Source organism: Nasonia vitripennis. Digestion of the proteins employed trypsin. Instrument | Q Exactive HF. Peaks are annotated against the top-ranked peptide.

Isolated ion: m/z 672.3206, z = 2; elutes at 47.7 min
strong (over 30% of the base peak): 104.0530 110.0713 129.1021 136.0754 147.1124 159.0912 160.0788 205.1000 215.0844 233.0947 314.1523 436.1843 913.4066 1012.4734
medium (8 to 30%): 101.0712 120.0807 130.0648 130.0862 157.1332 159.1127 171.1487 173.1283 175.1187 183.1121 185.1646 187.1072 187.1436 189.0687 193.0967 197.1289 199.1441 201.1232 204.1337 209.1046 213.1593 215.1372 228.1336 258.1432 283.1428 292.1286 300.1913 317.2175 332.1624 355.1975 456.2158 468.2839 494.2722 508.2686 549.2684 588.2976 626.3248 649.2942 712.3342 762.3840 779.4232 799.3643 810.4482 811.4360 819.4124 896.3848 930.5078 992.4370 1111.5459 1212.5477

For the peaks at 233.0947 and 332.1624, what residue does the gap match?
The gap is 99.0677, which matches valine (V), residue mass 99.0684.

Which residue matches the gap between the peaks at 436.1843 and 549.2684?
The residue mass of leucine or isoleucine (L/I) is 113.0841, which matches the gap of 113.0841.

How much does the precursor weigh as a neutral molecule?
Using (m/z − 1.00728) × 2, the mass is 1342.627 Da.

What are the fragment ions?
imm(M) = 104.0530; y1-18 = 129.1021; y1-17 = 130.0862; imm(Y) = 136.0754; y1 = 147.1124; internal VV-28 = 171.1487; internal TV-28 = 173.1283; internal TV-18 = 183.1121; internal VV = 199.1441; internal TV = 201.1232; a2 = 205.1000; b2-18 = 215.0844; b2 = 233.0947; y2-18 = 258.1432; internal TVV = 300.1913; b3-18 = 314.1523; b3 = 332.1624; y3 = 436.1843; y4 = 549.2684; y5 = 712.3342; y6 = 799.3643; y7-17 = 896.3848; y7 = 913.4066; y8 = 1012.4734; y9 = 1111.5459

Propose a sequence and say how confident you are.
  MTVVNSYIC(+57.02)EK | confident

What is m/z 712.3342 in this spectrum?
What appears at m/z 712.3342 is y5, namely the last 5 residues (YICEK), charge 1+.

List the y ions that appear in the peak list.
y1, y3, y4, y5, y6, y7, y8 and y9.

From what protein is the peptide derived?
Calcium-transporting ATPase (A0A7M7QSD3), residues 459 to 469 (other genes whose proteins hold it: 6).